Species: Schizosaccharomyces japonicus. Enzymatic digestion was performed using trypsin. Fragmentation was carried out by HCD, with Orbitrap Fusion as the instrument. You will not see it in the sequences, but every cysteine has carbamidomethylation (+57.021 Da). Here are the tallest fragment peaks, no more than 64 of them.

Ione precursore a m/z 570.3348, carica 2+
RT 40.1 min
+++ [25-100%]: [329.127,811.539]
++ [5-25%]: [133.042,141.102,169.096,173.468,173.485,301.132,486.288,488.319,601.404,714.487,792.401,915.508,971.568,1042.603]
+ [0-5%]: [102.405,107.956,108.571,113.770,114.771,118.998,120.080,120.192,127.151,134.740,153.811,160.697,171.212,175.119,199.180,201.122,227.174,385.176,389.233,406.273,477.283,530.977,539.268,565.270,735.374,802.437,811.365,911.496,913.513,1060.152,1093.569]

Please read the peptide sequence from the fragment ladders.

The precursor at m/z 570.3348, charge 2+, has a neutral mass of 1138.655 Da.

y series read C-terminus first; origin at water plus a proton (19.018):
y1 175.119: +156.101 = R
y ion 488.319: +313.200 = an open gap
y ion 601.404: +113.085 = L/I
y ion 714.487: +113.083 = L/I
y ion 811.539: +97.052 = P
y ion 971.568: +160.029 = C(+57.02)
y ion 1042.603: +71.035 = A
MH+ minus the last y ion: 97.06 = P

b-ion series, N-terminus onward, starting at 1.007 (a proton):
b2 169.096: +168.089 = a gap, perhaps A + P
b3 329.127: +160.031 = C(+57.02)
b5 539.268: +210.141 = a gap, perhaps L/I + P

Sequence with mass gaps: PACPLL[313.200]R. L stands for leucine or isoleucine, which have the same mass.

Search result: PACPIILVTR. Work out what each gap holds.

LVT accounts for the 313.200 gap (calc. 313.200).
The peptide's calculated mass is 1138.653 Da.

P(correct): 99%
Matched peaks: 175.119 is y_1, 488.319 is y_4, 601.404 is y_5, 714.487 is y_6, 811.539 is y_7, 406.273 is y_7(2+), 971.568 is y_8, 486.288 is y_8(2+), 1042.603 is y_9, 169.096 is b_2, 329.127 is b_3, 539.268 is b_5, 477.283 is y_8-H2O(2+), 141.102 is a_2, 301.132 is a_3, 199.180 is internal II-CO, 201.122 is internal VT, 227.174 is internal II, 133.042 is imm(C(cam))